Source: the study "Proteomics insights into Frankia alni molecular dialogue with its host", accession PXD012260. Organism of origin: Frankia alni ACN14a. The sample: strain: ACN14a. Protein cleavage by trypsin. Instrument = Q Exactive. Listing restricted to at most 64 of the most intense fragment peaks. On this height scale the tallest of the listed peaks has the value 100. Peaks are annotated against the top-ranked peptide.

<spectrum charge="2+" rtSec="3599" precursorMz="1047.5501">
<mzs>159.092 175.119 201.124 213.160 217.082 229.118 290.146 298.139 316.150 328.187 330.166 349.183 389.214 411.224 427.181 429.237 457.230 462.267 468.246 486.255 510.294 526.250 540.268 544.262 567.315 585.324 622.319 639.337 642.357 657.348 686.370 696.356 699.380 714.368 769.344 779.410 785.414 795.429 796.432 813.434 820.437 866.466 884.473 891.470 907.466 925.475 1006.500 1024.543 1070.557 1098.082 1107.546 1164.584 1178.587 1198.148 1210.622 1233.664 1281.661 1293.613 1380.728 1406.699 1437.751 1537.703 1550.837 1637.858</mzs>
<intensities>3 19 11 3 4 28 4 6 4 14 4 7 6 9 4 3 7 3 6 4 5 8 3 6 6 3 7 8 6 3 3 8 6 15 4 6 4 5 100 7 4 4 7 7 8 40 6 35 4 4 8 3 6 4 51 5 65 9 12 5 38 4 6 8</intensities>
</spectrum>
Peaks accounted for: {"159.09": "imm W", "175.12": "y1", "201.12": "a2", "213.16": "internal LV", "217.08": "internal ES", "229.12": "b2", "290.15": "y2", "298.14": "internal VES-H2O", "316.15": "internal VES", "328.19": "b3", "330.17": "internal ESL", "389.21": "y3", "429.24": "a4", "457.23": "b4", "468.25": "internal PGVVD", "526.25": "b5-H2O", "544.26": "b5", "639.34": "b6-H2O", "642.36": "y6", "657.35": "b6", "686.37": "a7", "696.36": "b7-H2O", "699.38": "y7", "714.37": "b7", "779.41": "y8-NH3", "795.43": "b8-H2O", "796.43": "y8", "813.43": "b8", "866.47": "b9-H2O", "884.47": "b9", "907.47": "y9-H2O", "925.48": "y9", "1024.54": "y10", "1070.56": "b10", "1210.62": "y11", "1281.66": "y12", "1380.73": "y13", "1437.75": "y14", "1550.84": "y15", "1637.86": "y16"}
ID: DLVESLGVAWVEPGPGVVDR - very strong
PTMs: none
Chemical formula: C94H148N24O30
Calculated mass: 2093.0793 Da
Share of listed intensity explained: 82%
Backbone bonds with an ion: 16 of 19
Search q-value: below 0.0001
Source protein: Zinc-binding NADP-dependent dehydrogenase (FRAAL4847, Q0RGA1)
Location: 187-206
Organism: Frankia alni
Neutral mass: 2093.086 Da